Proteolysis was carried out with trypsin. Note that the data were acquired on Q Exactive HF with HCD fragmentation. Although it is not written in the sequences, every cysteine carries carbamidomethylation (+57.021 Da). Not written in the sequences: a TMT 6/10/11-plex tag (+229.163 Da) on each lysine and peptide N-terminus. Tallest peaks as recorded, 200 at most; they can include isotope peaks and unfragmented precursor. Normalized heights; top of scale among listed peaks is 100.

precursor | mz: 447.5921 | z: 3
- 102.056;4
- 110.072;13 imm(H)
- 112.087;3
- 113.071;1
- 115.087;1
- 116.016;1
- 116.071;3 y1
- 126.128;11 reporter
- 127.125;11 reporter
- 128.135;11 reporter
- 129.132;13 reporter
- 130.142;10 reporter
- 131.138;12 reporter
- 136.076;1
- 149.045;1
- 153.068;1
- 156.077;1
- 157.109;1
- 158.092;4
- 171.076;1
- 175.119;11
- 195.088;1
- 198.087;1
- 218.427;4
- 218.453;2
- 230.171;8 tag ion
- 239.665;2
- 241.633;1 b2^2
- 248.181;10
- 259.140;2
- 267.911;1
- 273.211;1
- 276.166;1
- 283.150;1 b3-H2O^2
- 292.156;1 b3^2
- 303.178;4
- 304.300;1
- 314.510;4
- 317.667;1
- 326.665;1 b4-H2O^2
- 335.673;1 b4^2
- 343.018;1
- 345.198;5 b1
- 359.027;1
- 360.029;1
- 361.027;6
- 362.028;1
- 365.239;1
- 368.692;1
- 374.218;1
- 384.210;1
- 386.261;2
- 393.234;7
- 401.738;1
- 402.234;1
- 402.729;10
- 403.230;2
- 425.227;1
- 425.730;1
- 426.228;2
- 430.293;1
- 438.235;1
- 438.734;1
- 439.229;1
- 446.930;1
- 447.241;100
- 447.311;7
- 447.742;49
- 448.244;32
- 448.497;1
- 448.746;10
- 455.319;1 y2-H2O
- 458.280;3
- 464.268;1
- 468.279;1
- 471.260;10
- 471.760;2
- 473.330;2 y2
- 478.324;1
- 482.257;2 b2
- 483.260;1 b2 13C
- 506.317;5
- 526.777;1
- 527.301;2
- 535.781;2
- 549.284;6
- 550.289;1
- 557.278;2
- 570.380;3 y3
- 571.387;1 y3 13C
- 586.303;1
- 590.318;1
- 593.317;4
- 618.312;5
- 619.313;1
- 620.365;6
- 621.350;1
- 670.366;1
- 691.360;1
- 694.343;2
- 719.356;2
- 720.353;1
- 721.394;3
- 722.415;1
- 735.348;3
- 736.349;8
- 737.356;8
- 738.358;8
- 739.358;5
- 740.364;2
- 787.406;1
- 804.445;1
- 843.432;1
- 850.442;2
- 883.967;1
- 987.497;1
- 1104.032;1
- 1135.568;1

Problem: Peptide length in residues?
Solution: Residues: 8.

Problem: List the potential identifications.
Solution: DHTSTPKP
Probability correct: 99%

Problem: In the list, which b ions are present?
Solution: b1, b2, b3 and b4.

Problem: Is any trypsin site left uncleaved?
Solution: None present.

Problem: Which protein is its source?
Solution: Ankyrin 1 (Ank1, A0A8I5ZJ94), residues 1901 to 1908.

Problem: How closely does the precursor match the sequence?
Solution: The error is +3.2 ppm relative to the theoretical m/z of 447.5907.